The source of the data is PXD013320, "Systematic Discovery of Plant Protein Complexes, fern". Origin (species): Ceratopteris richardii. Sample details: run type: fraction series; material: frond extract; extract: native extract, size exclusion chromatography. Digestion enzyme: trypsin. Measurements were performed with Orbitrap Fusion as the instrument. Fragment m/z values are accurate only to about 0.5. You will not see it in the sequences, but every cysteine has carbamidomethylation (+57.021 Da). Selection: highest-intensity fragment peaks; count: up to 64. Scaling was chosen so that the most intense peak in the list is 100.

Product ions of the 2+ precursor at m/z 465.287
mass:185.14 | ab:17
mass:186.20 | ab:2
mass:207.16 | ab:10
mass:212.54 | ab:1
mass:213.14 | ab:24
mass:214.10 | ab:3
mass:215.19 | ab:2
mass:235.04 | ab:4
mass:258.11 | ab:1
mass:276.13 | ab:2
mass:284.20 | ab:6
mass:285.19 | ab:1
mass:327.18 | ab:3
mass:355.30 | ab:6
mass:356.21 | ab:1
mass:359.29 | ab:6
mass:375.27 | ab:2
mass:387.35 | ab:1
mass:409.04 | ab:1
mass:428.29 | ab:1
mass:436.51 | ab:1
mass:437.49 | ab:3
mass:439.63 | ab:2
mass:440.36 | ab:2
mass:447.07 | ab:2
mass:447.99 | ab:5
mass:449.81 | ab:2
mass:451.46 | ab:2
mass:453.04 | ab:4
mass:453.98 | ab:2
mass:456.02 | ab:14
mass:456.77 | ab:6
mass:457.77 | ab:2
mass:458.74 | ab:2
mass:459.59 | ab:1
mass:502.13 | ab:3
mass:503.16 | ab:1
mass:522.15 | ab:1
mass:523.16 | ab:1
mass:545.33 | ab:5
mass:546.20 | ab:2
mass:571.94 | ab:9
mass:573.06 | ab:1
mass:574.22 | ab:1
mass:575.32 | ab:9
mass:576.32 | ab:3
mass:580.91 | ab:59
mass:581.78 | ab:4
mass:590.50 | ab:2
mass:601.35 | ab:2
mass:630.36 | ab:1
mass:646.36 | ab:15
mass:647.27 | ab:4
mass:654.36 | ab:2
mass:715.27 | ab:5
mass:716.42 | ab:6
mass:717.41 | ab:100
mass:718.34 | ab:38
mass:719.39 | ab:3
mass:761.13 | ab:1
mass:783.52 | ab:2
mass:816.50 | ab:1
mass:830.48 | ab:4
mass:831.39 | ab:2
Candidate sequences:
#1 VLAAISVEK - very strong
PTMs: none
Calculated mass: 928.5593 Da
Intensity explained: 58%
Bond coverage: 5 of 8
Measured neutral mass: 928.559 Da
Residues the ladder does not order: I5-V7, E8-K9
Peak assignments:
717.41 y7+
718.34 y7+ isotope
213.14 b2+
185.14 a2+
646.36 y6+
456.02 precursor-H2O++
575.32 y5+
284.20 b3+
355.30 b4+
359.29 y7++
647.27 y6+ isotope
830.48 y8+
576.32 y5+ isotope
276.13 y2+
831.39 y8+ isotope
356.21 b4+ isotope